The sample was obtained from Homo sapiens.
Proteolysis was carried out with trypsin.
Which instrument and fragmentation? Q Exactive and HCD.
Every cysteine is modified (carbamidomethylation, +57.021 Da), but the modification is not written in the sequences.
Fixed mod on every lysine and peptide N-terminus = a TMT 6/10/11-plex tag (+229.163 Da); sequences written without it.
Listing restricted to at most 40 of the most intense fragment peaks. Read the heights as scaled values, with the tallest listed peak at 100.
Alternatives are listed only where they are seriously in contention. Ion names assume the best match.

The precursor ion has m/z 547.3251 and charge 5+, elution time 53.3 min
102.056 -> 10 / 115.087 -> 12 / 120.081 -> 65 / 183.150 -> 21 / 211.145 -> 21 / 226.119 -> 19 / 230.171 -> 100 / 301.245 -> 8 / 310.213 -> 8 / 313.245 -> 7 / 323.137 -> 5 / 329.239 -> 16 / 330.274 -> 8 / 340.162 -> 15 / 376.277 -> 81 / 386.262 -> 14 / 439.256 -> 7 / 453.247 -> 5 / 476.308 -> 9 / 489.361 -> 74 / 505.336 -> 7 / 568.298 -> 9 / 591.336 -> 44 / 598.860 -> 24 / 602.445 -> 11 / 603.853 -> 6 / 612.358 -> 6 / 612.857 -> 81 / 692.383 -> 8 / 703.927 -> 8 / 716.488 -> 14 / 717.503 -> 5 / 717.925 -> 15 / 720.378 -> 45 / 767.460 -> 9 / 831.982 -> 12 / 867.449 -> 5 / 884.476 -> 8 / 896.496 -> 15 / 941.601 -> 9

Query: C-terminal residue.
K (lysine).

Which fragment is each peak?
230.171 (cleaved tag), 612.857 (b6++), 376.277 (y1), 489.361 (y2), 120.081 (imm(F)), 720.378 (b4), 591.336 (b3), 183.150 (internal PL-CO), 211.145 (internal PL), 226.119 (internal PQ), 329.239 (b1), 896.496 (b11++), 340.162 (internal PQN), 717.925 (b8++), 716.488 (y4), 831.982 (b10++), 602.445 (y3), 102.056 (imm(E)), 568.298 (internal PLVEE), 767.460 (b9++), 941.601 (y6), 476.308 (b2), 310.213 (internal PLV), 692.383 (a4), 301.245 (a1), 505.336 (internal FK), 439.256 (internal PLVE), 603.853 (b6-H2O++), 867.449 (b5), 453.247 (internal PQNL)

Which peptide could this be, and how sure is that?
VFDEFKPLVEEPQNLIK
Reliability: near certain
Alternative assignments: none found

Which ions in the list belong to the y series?
y1, y2, y3, y4 and y6.

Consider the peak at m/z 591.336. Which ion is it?
The ion observed at m/z 591.336 is b3. It represents the first 3 residues (VFD), charge 1+.